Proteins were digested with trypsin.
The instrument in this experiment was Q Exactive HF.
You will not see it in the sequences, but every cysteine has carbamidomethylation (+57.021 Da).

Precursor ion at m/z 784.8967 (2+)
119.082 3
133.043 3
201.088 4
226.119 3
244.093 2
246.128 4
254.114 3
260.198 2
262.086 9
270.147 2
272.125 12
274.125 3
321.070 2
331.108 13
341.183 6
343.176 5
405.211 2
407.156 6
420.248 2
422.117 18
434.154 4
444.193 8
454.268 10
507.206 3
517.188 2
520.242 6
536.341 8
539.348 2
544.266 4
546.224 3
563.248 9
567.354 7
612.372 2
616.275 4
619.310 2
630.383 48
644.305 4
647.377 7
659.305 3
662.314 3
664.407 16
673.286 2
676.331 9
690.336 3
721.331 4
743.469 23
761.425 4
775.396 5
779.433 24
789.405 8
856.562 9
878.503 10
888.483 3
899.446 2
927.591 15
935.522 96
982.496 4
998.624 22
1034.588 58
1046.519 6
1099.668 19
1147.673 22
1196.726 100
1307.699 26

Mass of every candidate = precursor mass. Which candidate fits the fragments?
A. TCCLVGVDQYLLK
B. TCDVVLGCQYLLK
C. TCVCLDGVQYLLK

A, TCCLVGVDQYLLK. Per candidate, the matched b and y ions number 11 for A, 5 for B and 6 for C.

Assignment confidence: 0.99
Matched peaks:
- 935.522: y8
- 1034.588: y9
- 1307.699: y11
- 779.433: y6
- 1147.673: y10
- 422.117: b3
- 664.407: y5
- 272.125: internal-GVD
- 878.503: y7
- 262.086: b2
- 536.341: y4
- 647.377: y5-NH3
- 407.156: internal-DQY
- 520.242: internal-DQYL
- 246.128: internal-CL-CO
- 434.154: internal-CCL
- 761.425: y6-H2O
- 274.125: internal-CL
- 133.043: immonium C(cam)
- 260.198: y2
- 321.070: internal-CC
- 517.188: b4-H2O
- 673.286: b6-H2O
- 244.093: internal-DQ
- 405.211: internal-QYL